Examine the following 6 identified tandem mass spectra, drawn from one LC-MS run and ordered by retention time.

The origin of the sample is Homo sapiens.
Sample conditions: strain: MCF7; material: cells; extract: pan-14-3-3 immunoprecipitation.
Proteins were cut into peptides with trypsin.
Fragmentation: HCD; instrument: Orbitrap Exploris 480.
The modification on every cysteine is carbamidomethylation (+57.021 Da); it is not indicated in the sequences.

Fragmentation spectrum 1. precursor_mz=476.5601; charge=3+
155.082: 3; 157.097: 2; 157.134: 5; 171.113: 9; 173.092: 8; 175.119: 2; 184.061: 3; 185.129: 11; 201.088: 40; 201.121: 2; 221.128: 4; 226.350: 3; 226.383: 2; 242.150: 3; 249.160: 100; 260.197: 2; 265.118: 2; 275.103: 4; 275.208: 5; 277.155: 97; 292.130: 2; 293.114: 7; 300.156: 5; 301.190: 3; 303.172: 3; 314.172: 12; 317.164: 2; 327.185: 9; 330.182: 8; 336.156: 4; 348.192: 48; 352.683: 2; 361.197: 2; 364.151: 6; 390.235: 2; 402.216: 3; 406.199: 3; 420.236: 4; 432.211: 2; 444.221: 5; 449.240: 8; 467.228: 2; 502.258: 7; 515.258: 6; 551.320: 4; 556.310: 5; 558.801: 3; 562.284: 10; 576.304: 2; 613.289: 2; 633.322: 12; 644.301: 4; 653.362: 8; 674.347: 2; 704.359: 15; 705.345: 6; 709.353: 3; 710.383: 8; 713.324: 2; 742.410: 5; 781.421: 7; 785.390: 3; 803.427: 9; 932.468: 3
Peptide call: TTDSDAKEIYER (0.90)
Molecular formula: C59H94N16O25 | Monoisotopic mass: 1426.6576 Da | Intensity explained: 2% | Cleavages seen: 4 of 11 | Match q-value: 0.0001 | Precursor neutral mass: 1426.658 Da
Interpreted peaks: 175.119 is y1, 467.228 is y3, 613.289 is y10++, 709.353 is y5
Probably mixed in: GLAGPPASPGK (2+), giving 171.113 is b2, 242.150 is b3, 301.190 is y3, 556.310 is y6, 653.362 is y7, 710.383 is y8, 781.421 is y9

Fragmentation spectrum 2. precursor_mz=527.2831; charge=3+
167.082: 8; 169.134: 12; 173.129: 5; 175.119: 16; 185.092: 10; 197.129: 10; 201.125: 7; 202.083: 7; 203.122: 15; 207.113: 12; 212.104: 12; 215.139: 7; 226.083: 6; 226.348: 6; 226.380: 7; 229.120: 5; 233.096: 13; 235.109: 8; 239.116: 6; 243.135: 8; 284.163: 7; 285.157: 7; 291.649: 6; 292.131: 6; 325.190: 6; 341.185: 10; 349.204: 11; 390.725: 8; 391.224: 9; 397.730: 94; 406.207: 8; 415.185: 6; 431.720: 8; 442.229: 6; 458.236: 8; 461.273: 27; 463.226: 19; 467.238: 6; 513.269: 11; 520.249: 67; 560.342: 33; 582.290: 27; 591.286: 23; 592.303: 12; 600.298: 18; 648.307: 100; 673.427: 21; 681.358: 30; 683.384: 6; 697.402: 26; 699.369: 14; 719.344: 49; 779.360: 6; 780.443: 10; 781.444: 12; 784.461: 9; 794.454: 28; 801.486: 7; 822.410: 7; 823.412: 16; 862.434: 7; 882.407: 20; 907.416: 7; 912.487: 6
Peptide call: YKQETEQLVSNLK (0.90)
Molecular formula: C69H114N18O24 | Monoisotopic mass: 1578.8253 Da | Intensity explained: 11% | Cleavages seen: 4 of 12 | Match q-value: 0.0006 | Precursor neutral mass: 1578.827 Da
Interpreted peaks: 461.273 is y4, 560.342 is y5, 673.427 is y6, 779.360 is b6, 784.461 is y7-NH3, 801.486 is y7, 907.416 is b7

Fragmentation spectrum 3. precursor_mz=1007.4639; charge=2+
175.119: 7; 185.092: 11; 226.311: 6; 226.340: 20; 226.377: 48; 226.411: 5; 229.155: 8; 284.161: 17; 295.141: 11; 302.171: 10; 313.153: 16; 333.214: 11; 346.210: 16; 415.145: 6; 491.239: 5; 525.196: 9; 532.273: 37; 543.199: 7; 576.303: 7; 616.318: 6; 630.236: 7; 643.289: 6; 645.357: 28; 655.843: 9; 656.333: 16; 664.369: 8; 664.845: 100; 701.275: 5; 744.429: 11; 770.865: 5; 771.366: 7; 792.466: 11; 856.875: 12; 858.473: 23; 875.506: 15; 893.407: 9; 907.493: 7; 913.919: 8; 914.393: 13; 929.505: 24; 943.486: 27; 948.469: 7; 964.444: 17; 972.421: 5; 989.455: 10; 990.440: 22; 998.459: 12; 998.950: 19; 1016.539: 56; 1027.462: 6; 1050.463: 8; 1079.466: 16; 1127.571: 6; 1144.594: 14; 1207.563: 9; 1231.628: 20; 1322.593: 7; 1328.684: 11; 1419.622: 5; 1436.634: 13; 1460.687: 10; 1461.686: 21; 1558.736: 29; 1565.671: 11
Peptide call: TSLFENDKDAGMENESVK (0.90)
Molecular formula: C83H132N22O34S | Monoisotopic mass: 2012.8997 Da | Intensity explained: 20% | Cleavages seen: 10 of 17 | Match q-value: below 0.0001 | Precursor neutral mass: 2012.913 Da
Interpreted peaks: 229.155 is y2-NH3, 284.161 is b3-H2O, 302.171 is b3, 333.214 is y3, 576.303 is y5, 856.875 is y15++, 893.407 is y8, 964.444 is y9, 998.459 is precursor-H2O++, 998.950 is precursor-NH3++, 1050.463 is b9, 1079.466 is y10, 1207.563 is y11, 1322.593 is y12, 1419.622 is y13-NH3, 1436.634 is y13, 1565.671 is y14

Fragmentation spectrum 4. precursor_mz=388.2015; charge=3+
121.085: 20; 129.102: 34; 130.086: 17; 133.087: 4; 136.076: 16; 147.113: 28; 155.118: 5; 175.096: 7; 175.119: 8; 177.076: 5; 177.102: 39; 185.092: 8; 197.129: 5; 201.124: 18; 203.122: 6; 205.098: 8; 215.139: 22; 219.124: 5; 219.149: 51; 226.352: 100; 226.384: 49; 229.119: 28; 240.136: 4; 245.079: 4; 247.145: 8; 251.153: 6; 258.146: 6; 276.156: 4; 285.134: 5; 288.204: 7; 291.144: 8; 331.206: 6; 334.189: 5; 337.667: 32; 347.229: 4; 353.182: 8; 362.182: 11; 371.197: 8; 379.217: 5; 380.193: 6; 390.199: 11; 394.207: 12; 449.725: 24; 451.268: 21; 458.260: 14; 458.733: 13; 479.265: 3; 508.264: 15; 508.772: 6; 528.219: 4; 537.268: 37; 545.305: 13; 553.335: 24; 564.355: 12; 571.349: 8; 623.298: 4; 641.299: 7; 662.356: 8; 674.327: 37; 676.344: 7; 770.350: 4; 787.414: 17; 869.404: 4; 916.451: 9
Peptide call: FVEIHFNEK (0.99)
Molecular formula: C55H79N13O15 | Monoisotopic mass: 1161.5819 Da | Intensity explained: 41% | Cleavages seen: 8 of 8 | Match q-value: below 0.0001 | Precursor neutral mass: 1161.583 Da
Interpreted peaks: 129.102 is y1-H2O, 130.086 is y1-NH3, 147.113 is y1, 219.149 is a2, 247.145 is b2, 258.146 is y2-H2O, 276.156 is y2, 337.667 is y5++, 362.182 is int EIH-H2O, 380.193 is int EIH, 390.199 is y3, 394.207 is y6++, 449.725 is y7-H2O++, 458.733 is y7++, 479.265 is int VEIH, 508.264 is y8++, 528.219 is int HFNE, 537.268 is y4, 674.327 is y5, 787.414 is y6, 916.451 is y7

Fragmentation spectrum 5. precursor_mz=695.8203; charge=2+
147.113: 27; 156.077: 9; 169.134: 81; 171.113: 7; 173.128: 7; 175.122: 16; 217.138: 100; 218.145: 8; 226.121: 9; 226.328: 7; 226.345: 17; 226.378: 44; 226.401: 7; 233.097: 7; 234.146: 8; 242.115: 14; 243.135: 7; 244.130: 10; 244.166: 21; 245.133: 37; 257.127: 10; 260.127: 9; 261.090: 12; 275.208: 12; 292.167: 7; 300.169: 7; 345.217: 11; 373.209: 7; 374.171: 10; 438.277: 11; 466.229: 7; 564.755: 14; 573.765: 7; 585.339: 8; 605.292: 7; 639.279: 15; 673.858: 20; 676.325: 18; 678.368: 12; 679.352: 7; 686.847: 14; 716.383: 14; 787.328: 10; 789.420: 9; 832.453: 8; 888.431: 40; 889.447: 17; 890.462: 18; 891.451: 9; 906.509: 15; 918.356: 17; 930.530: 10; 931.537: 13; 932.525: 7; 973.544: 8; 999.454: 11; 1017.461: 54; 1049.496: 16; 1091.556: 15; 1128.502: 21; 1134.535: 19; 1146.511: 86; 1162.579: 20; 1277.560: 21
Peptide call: LMEEGDMFYKK (0.99)
Molecular formula: C62H95N13O19S2 | Monoisotopic mass: 1389.6309 Da | Intensity explained: 46% | Cleavages seen: 9 of 10 | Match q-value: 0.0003 | Precursor neutral mass: 1389.626 Da
Interpreted peaks: 147.113 is y1, 217.138 is a2, 233.097 is int ME-CO, 245.133 is b2, 261.090 is int ME, 275.208 is y2, 292.167 is int YK, 374.171 is b3, 438.277 is y3, 564.755 is y9-H2O++, 573.765 is y9++, 585.339 is y4, 639.279 is y10++, 716.383 is y5, 888.431 is y7, 999.454 is y8-H2O, 1017.461 is y8, 1128.502 is y9-H2O, 1146.511 is y9, 1277.560 is y10

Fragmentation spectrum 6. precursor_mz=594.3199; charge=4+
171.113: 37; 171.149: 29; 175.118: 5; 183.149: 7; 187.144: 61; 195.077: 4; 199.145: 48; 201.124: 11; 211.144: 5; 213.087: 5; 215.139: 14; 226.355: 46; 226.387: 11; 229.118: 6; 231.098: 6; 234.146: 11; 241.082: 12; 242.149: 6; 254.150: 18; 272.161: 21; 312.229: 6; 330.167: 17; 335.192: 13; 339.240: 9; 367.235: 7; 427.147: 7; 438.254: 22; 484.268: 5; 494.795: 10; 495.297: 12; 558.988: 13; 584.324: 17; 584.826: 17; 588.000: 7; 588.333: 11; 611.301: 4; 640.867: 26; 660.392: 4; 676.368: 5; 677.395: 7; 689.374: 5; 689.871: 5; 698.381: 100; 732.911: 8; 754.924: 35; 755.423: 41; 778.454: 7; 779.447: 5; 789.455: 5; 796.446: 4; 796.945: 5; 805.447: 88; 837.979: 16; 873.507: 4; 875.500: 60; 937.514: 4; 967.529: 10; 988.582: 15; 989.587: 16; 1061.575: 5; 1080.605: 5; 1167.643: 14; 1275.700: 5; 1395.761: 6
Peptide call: EEEGALAPLLSHGQVHFLWIK (0.90)
Molecular formula: C111H168N28O30 | Monoisotopic mass: 2373.2481 Da | Intensity explained: 7% | Cleavages seen: 4 of 20 | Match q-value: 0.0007 | Precursor neutral mass: 2373.250 Da
Interpreted peaks: 231.098 is a2, 241.082 is b2-H2O, 427.147 is b4-H2O, 558.988 is y14+++, 676.368 is y11++, 732.911 is y12++, 789.455 is y13++, 837.979 is y14++
Probably mixed in: VVLPTFILER (2+), giving 175.118 is y1, 199.145 is b2, 312.229 is b3, 677.395 is y5, 875.500 is y7, 988.582 is y8